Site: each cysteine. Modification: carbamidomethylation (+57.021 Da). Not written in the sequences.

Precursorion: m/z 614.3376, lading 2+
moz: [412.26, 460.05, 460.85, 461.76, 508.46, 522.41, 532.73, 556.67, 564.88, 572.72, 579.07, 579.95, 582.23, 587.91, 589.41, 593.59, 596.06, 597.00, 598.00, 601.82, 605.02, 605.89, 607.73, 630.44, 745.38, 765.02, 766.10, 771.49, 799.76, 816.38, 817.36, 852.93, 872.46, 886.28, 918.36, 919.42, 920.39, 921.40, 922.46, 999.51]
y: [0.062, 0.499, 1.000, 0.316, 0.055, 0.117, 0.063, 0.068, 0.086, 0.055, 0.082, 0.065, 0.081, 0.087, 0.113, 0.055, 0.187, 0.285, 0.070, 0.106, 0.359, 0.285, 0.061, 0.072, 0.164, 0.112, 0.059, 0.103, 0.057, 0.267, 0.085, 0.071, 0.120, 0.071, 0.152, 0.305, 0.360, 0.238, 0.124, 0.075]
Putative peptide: ALNLADDQVLR
Confidence: 99%
Measured neutral mass: 1226.661 Da
Ions assigned:
412.26 → b4
522.41 → y9²⁺
579.07 → y10²⁺
605.02 → prec-H2O²⁺
630.44 → y5
745.38 → y6
816.38 → y7
817.36 → y7 iso1

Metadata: The proteins were cleaved with trypsin. Fragmentation | CID. Expect fragment mass errors of up to 0.5 m/z.